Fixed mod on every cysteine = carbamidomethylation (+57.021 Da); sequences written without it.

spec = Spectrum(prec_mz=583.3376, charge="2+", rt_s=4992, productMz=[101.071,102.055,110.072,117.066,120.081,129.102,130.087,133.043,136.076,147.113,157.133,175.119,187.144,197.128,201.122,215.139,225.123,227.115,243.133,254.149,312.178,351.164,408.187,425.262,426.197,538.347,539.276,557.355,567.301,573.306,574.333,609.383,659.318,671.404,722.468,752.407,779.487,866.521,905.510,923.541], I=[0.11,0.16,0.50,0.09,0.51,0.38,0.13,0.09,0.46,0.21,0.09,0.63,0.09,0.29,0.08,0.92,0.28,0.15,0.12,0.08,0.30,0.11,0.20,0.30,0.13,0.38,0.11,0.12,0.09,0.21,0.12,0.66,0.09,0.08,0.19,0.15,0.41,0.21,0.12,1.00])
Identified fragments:
m/z 175.119: y1
m/z 312.178: y2
m/z 425.262: y3
m/z 538.347: y4
m/z 609.383: y5
m/z 722.468: y6
m/z 779.487: y7
m/z 866.521: y8
m/z 923.541: y9
m/z 243.133: b2
m/z 225.123: b2-H2O
m/z 426.197: b5-H2O
m/z 539.276: b6-H2O
m/z 102.055: a1
m/z 215.139: a2
m/z 574.333: precursor-H2O^2+
m/z 110.072: imm(H)
Interpretation: ELGSGLALIHR - almost certain
Modified residues: none
Molecular formula: C51H88N16O15
Calculated monoisotopic mass: 1164.6615 Da
Mass error: -0.7 ppm
Share of listed intensity explained: 62%
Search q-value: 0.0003
Source protein: Receptor tyrosine-protein kinase erbB-2 (Erbb2, P70424)
Location: 461-471
Protein's organism: Mus musculus

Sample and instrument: Sample organism: Mus musculus. Experimental condition: genotype: wild type; material: intestine; extract: integral membrane fraction (carbonate-extracted); time: adult. Enzyme used for proteolysis: trypsin.